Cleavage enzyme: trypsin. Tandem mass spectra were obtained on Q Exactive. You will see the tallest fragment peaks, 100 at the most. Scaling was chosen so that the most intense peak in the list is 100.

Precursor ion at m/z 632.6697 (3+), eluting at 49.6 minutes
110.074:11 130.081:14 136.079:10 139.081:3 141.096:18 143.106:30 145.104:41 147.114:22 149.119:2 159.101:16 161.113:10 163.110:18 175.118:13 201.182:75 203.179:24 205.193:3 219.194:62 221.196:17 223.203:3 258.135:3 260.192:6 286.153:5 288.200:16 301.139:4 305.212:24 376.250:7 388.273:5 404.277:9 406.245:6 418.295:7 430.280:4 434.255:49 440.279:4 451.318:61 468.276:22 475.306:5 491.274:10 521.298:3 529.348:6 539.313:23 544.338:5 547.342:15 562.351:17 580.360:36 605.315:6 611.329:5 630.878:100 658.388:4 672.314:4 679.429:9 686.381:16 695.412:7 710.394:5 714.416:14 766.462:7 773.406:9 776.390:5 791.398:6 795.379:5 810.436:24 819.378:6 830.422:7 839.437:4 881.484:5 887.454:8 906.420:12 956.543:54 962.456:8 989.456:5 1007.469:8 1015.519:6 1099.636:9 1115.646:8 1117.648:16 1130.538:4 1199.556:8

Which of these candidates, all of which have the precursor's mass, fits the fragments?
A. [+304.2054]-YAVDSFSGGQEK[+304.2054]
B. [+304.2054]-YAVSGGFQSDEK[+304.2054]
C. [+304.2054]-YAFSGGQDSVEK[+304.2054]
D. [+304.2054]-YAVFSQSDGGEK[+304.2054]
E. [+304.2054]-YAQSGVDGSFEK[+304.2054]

C
Totals of matched b and y ions: 4 for A, 4 for B, 12 for C, 4 for D and 4 for E.

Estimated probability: 99%
Ions assigned: tag ion (305.212) | a1 (440.279) | y1 (451.318) | b1 (468.276) | b2-H2O (521.298) | b2 (539.313) | y2-H2O (562.351) | y2 (580.360) | a3 (658.388) | y3 (679.429) | b3 (686.381) | y4 (766.462) | b4 (773.406) | y5 (881.484) | b6 (887.454) | b7 (1015.519) | b8 (1130.538) | b9-H2O (1199.556)